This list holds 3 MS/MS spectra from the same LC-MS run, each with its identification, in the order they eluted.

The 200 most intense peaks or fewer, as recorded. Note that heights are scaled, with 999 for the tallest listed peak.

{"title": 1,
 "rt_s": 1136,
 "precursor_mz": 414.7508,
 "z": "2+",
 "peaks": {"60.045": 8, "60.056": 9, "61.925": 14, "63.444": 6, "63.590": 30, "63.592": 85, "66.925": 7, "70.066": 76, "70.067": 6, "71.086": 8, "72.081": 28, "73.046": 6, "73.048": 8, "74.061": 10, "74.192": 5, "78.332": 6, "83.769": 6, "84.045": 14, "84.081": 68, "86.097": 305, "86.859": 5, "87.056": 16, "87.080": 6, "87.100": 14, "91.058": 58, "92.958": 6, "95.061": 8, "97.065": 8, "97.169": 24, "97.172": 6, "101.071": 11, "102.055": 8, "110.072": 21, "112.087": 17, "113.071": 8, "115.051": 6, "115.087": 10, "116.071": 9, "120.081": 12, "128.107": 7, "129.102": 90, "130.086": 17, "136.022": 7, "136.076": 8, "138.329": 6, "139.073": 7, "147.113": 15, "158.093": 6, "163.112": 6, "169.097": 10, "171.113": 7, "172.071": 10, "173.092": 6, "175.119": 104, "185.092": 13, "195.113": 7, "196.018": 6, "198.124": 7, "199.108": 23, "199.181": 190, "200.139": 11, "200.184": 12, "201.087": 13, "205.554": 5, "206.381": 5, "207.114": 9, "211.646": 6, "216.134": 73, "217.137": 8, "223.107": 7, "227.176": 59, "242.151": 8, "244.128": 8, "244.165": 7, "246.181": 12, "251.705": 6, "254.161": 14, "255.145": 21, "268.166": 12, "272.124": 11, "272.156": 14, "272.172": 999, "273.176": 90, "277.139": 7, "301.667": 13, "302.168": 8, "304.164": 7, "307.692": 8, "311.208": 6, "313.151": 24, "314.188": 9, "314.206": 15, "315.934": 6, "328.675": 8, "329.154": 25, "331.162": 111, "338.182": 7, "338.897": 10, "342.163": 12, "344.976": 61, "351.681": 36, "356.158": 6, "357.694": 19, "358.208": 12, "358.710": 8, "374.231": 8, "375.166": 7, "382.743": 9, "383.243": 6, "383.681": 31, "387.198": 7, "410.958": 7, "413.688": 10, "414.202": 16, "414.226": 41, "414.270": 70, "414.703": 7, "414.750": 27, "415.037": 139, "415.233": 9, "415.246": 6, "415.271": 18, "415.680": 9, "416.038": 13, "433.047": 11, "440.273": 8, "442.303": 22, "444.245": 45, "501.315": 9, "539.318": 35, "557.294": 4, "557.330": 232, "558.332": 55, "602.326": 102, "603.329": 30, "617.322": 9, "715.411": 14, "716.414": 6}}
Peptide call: IISKDPR
Conf.: very strong
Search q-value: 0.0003 | Protein match: LD24714p (Prp40, Q9VQK5)
Fragment annotation:
175.119: y1
272.172: y2
387.198: y3
602.326: y5
301.667: y5^2+
715.411: y6
358.208: y6^2+
227.176: b2
314.206: b3
442.303: b4
557.330: b5
158.093: y1-17
254.161: y2-18
255.145: y2-17
539.318: b5-18
199.181: a2
414.750: prec^2+
198.124: internal SK-18
216.134: internal SK
244.128: internal KD
313.151: internal SKD-18
331.162: internal SKD
444.245: internal ISKD
60.045: immonium S
70.066: immonium P
84.081: immonium K-17
86.097: immonium L/I
112.087: immonium R-17
200.184: a2 isotope
217.137: internal SK isotope
273.176: y2 isotope
302.168: y5^2+ isotope
358.710: y6^2+ isotope
558.332: b5 isotope
603.329: y5 isotope
716.414: y6 isotope

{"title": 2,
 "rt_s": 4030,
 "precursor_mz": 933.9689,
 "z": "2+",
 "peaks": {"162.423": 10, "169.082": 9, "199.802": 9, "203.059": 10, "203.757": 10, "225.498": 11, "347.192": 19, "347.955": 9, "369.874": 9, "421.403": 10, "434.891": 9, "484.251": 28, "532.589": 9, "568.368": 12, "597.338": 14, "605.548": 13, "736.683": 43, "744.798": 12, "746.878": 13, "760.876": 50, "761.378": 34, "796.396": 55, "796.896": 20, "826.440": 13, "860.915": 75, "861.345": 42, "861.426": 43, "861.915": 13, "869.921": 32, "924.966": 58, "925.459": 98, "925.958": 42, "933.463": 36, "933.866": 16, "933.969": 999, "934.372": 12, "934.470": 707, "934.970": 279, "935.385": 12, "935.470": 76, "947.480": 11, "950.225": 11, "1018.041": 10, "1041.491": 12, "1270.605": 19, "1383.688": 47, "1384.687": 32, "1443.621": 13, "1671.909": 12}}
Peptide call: RLNEEIASNNELHAEK
Conf.: strong
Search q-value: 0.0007 | Protein match: non-specific serine/threonine protein kinase (sti, M9PI41)
Fragment annotation:
347.192: y3
484.251: y4
597.338: y5
1041.491: y9
826.440: b7
1270.605: b11
1383.688: b12
760.876: b13^2+
796.396: b14^2+
860.915: b15^2+
924.966: prec-18^2+
925.459: prec-17^2+
933.969: prec^2+
761.378: b13^2+ isotope
796.896: b14^2+ isotope
925.958: prec-17^2+ isotope
934.470: prec^2+ isotope
934.970: prec^2+ 2nd isotope
935.470: prec^2+ 3rd isotope
1384.687: b12 isotope

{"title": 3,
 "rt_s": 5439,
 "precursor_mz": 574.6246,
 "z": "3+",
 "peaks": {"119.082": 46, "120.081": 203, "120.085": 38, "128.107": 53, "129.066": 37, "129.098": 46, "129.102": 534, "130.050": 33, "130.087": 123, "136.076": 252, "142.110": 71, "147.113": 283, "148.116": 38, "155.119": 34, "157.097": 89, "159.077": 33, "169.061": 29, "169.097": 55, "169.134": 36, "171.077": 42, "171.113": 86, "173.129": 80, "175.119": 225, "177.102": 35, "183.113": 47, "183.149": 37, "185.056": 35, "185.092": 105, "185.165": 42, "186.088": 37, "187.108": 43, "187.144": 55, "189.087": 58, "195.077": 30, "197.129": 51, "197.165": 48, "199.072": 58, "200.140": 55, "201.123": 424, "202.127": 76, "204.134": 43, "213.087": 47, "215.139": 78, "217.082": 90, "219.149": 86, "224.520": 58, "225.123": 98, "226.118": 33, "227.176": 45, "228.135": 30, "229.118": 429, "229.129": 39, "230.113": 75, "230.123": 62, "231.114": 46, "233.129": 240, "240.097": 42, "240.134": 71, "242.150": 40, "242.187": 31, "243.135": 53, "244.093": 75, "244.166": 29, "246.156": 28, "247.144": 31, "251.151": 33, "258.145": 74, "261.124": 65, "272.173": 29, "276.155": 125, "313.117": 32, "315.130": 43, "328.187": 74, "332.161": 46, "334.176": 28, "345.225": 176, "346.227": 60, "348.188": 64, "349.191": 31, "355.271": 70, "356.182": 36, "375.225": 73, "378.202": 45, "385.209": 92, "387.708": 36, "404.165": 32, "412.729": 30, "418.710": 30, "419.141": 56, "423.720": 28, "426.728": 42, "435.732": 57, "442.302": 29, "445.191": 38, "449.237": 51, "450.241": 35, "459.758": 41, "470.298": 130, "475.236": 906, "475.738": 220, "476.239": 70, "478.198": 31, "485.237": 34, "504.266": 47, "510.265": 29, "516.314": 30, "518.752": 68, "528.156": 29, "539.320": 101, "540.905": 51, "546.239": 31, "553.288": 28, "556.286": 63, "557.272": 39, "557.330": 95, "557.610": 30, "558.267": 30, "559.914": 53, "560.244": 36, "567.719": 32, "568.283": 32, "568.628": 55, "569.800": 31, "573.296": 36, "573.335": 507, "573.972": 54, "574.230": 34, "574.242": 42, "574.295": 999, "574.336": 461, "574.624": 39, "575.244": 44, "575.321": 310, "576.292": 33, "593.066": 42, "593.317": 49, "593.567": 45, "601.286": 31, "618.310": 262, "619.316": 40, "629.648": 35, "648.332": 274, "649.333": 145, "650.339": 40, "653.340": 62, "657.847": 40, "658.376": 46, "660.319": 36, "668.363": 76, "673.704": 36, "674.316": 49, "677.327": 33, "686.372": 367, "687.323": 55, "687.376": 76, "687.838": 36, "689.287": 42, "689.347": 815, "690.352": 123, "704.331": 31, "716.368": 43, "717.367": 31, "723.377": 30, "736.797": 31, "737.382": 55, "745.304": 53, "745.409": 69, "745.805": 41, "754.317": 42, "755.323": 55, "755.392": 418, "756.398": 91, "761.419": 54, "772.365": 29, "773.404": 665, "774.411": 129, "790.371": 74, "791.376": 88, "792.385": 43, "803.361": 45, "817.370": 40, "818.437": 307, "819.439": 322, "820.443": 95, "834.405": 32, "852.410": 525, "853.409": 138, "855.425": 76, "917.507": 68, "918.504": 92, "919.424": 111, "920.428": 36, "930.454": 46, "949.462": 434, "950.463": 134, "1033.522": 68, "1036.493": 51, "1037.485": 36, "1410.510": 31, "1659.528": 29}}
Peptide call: KLIDSESPYANEVEK
Conf.: very strong
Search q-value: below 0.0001 | Protein match: Karst, isoform E (kst, A8JNJ6)
Fragment annotation:
147.113: y1
276.155: y2
375.225: y3
504.266: y4
618.310: y5
689.347: y6
852.410: y7
949.462: y8
475.236: y8^2+
1036.493: y9
518.752: y9^2+
242.187: b2
355.271: b3
470.298: b4
557.330: b5
686.372: b6
773.404: b7
435.732: b8^2+
1033.522: b9
129.102: y1-18
130.087: y1-17
258.145: y2-18
601.286: y5-17
834.405: y7-18
169.134: b3-18^2+
539.320: b5-18
668.363: b6-18
755.392: b7-18
378.202: b7-18^2+
426.728: b8-18^2+
442.302: a4
658.376: a6
745.409: a7
574.624: prec^3+
157.097: internal SP-28
185.092: internal SP
186.088: internal AN
189.087: internal SE-28
199.072: internal SE-18
201.123: internal ID-28
217.082: internal SE
227.176: internal LI
229.118: internal ID
233.129: internal PY-28
244.093: internal NE
261.124: internal PY
315.130: internal ANE
332.161: internal PYA
419.141: internal DSES
445.191: internal IDSE
575.244: internal PYANE
674.316: internal PYANEV
136.076: immonium Y
148.116: y1 isotope
202.127: internal ID-28 isotope
230.123: internal ID isotope
475.738: y8^2+ isotope
476.239: y8^2+ 2nd isotope
619.316: y5 isotope
687.376: b6 isotope
690.352: y6 isotope
756.398: b7-18 isotope
774.411: b7 isotope
853.409: y7 isotope
950.463: y8 isotope

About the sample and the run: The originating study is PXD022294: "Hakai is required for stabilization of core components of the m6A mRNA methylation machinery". The sample originates from Drosophila melanogaster. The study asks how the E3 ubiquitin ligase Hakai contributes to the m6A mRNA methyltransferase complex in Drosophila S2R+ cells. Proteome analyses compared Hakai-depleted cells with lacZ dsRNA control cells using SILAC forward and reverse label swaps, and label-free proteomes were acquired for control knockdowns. Sample conditions: strain: S2R+; material: cells; genotype: control knockdown (lacZ dsRNA). Proteolytic enzyme: trypsin. Recorded with HCD fragmentation (instrument: Q Exactive Plus).